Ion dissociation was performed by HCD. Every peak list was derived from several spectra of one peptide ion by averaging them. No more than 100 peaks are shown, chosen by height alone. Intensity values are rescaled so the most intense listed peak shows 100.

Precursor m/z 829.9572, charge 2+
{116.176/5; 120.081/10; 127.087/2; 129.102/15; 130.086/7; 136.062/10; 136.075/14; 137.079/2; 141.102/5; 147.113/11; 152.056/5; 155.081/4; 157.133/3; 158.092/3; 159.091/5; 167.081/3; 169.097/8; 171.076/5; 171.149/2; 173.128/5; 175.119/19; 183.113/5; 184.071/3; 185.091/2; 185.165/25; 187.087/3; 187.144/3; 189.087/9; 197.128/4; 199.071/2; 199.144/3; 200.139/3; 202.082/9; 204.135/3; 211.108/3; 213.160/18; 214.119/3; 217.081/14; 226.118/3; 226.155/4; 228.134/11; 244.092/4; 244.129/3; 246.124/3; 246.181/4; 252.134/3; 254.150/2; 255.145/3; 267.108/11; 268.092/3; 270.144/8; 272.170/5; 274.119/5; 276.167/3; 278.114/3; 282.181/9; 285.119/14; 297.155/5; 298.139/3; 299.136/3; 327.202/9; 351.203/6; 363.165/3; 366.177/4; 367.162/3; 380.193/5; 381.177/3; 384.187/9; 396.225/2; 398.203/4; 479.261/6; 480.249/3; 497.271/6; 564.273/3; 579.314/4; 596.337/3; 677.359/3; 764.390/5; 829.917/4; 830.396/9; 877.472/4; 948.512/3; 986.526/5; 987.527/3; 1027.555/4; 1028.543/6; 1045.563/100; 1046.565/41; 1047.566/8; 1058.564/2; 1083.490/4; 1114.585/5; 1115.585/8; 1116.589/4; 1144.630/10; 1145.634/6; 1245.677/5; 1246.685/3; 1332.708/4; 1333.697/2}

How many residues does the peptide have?
The peptide is 16 residues long.

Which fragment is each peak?
m/z 175.119: y1 +R
m/z 276.167: y2 +T
m/z 564.273: y5 +NSS
m/z 677.359: y6 +L
m/z 764.390: y7 +S
m/z 877.472: y8 +L
m/z 948.512: y9 +A
m/z 1045.563: y10 +P
m/z 1144.630: y11 +V
m/z 1245.677: y12 +T
m/z 1332.708: y13 +S
m/z 213.160: b2 +VL
m/z 327.202: b3 +N
m/z 158.092: y1-NH3
m/z 1027.555: y10-H2O
m/z 1028.543: y10-NH3
m/z 396.225: b4-H2O
m/z 497.271: b5-H2O
m/z 596.337: b6-H2O
m/z 185.165: a2
m/z 282.181: int. PAL
m/z 1046.565: y10 13C
m/z 1047.566: y10 13C2
m/z 1145.634: y11 13C
m/z 1246.685: y12 13C
m/z 1333.697: y13 13C

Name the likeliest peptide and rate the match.
#1 VLNSTVPALSLNSSTR - 99%

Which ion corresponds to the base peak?
m/z 1045.563 is y10: the last 10 residues (PALSLNSSTR), charge 1+.

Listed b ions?
b2 and b3.